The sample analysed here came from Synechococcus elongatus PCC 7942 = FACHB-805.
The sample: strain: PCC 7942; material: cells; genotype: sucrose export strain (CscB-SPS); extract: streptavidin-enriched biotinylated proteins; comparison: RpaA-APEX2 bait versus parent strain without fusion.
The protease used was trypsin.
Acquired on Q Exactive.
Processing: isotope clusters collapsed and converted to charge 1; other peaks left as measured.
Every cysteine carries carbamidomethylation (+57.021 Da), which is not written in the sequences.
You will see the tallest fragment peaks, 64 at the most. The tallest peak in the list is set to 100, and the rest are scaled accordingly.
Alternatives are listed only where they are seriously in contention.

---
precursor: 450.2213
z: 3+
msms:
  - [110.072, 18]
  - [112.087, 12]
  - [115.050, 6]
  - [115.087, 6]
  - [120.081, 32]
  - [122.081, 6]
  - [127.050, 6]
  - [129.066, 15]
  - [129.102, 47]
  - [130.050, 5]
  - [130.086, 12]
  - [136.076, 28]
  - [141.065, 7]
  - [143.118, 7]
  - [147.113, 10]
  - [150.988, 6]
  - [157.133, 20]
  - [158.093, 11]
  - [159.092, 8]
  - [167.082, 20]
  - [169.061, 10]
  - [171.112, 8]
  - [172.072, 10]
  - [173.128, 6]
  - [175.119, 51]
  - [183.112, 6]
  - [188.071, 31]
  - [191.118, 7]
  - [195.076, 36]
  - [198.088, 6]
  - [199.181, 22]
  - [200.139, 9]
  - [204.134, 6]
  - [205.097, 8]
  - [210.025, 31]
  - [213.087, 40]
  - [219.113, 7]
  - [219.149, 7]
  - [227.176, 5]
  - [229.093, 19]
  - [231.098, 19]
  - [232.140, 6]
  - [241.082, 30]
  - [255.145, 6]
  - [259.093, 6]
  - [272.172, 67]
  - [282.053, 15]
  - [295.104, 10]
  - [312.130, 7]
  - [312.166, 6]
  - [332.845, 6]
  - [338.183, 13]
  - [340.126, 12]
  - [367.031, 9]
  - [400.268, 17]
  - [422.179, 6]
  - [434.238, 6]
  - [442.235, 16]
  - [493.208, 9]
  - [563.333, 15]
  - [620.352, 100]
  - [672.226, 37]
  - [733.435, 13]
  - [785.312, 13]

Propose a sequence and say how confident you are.
1) EEEGGNLGYKPR	almost certain

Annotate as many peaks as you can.
112.09 -> imm(R-NH3), 136.08 -> imm(Y), 158.09 -> y1-NH3, 175.12 -> y1, 229.09 -> internal-GGN, 231.10 -> a2, 241.08 -> b2-H2O, 255.15 -> y2-NH3, 259.09 -> b2, 272.17 -> y2, 400.27 -> y3, 563.33 -> y4, 620.35 -> y5, 733.44 -> y6

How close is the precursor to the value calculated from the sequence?
m/z calculated: 450.2212. Resulting error: +0.1 ppm.